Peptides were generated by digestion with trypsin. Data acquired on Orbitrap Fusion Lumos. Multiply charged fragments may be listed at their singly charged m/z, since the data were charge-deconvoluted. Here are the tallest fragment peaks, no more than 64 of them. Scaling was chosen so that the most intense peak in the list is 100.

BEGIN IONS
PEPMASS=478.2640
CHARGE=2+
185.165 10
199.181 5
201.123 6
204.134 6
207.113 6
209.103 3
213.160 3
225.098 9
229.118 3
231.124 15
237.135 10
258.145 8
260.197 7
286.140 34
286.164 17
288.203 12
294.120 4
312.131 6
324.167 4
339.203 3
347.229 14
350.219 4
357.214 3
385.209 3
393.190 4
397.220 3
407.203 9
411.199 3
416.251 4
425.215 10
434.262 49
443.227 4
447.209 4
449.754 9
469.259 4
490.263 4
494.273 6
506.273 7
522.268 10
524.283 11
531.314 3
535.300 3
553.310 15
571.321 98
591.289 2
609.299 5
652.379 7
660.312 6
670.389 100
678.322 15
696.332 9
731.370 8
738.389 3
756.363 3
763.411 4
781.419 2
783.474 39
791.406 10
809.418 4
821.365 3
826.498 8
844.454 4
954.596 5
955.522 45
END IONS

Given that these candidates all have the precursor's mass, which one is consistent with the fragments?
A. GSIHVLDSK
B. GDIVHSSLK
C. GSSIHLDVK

Answer: B (GDIVHSSLK). Number of matched b and y ions: 4 for A, 14 for B and 2 for C.

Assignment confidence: 99%
Peak assignments: [(260.20, "y2"), (347.23, "y3"), (434.26, "y4"), (571.32, "y5"), (286.16, "y5++"), (670.39, "y6"), (783.47, "y7"), (449.75, "y8++"), (286.14, "b3"), (385.21, "b4"), (522.27, "b5"), (609.30, "b6"), (696.33, "b7"), (809.42, "b8"), (416.25, "y4-H2O"), (553.31, "y5-H2O"), (652.38, "y6-H2O"), (591.29, "b6-H2O"), (678.32, "b7-H2O"), (791.41, "b8-H2O"), (258.15, "a3"), (357.21, "a4"), (494.27, "a5"), (781.42, "a8"), (469.26, "precursor-H2O++"), (955.52, "precursor"), (185.17, "IV-CO internal"), (201.12, "SL internal"), (213.16, "IV internal"), (225.10, "HS internal"), (229.12, "DI internal"), (237.14, "VH internal"), (294.12, "HSS-H2O internal"), (312.13, "HSS internal"), (324.17, "VHS internal"), (350.22, "IVH internal"), (411.20, "VHSS internal"), (425.22, "HSSL internal")]